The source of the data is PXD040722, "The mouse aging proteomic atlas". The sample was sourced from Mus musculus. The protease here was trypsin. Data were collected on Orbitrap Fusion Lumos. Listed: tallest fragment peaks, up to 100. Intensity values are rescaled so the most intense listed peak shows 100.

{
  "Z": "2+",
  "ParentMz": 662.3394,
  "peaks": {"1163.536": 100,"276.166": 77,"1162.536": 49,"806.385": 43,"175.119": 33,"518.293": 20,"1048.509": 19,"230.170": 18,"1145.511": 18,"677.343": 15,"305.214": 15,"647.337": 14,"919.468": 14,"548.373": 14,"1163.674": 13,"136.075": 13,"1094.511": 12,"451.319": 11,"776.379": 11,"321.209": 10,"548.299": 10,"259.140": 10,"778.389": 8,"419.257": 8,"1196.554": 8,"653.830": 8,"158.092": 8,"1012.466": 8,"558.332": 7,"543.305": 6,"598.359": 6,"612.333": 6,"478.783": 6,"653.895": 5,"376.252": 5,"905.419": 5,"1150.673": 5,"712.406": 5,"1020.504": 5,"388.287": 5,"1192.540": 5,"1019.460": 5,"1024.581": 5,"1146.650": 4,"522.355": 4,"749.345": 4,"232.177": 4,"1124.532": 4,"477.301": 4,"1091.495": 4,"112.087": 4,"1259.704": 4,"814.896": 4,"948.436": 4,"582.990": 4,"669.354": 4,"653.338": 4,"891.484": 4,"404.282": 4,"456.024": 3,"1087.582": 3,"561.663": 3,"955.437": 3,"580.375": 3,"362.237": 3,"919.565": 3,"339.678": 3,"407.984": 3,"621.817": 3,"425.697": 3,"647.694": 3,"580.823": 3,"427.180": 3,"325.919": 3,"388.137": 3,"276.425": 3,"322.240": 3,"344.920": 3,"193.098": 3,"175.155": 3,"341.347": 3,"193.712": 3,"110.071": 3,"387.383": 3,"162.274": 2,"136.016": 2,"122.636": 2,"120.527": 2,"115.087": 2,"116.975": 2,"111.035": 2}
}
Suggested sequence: (tmtpro)-NEEELETR
ID confidence: 99%
Not ruled out: n/a
Error: +0.3 ppm
Matched intensity: 40%
Bonds covered: 7 of 7
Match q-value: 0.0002
Measured neutral mass: 1322.664 Da
Fragment annotation:
- 112.09: imm R-NH3
- 158.09: y1-NH3
- 175.12: y1
- 259.14: y2-NH3
- 276.17: y2
- 305.21: tag ion
- 388.14: int EEE
- 419.26: b1
- 518.29: y4
- 548.30: b2
- 647.34: y5
- 653.34: precursor-H2O 2+
- 653.83: precursor-NH3 2+
- 677.34: b3
- 776.38: y6
- 778.39: a4
- 806.39: b4
- 905.42: y7
- 919.47: b5
- 1048.51: b6